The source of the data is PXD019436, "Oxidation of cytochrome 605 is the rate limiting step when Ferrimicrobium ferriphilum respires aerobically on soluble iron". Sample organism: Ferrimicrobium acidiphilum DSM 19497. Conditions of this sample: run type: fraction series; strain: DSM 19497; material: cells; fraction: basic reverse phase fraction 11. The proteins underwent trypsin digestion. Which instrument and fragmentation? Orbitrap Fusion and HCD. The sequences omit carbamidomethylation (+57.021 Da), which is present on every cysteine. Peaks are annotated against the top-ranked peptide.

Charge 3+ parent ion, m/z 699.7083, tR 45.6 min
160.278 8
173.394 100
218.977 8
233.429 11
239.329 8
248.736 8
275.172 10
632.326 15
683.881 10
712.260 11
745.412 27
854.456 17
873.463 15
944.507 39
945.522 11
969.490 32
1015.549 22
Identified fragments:
y3	275.172
y6	632.326
y7	745.412
b9	854.456
y8	873.463
y9	944.507
b10	969.490
y10	1015.549
What it could be:
1. LAAAGLDLEDLAAQLQ(deam)VEGAK: 85%
2. none of these: 15%
Error: +1.4 ppm
Matched intensity: 50%
Cleavages seen: 8 of 20
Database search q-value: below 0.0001
Taxon: Ferrimicrobium acidiphilum
Precursor neutral mass: 2096.103 Da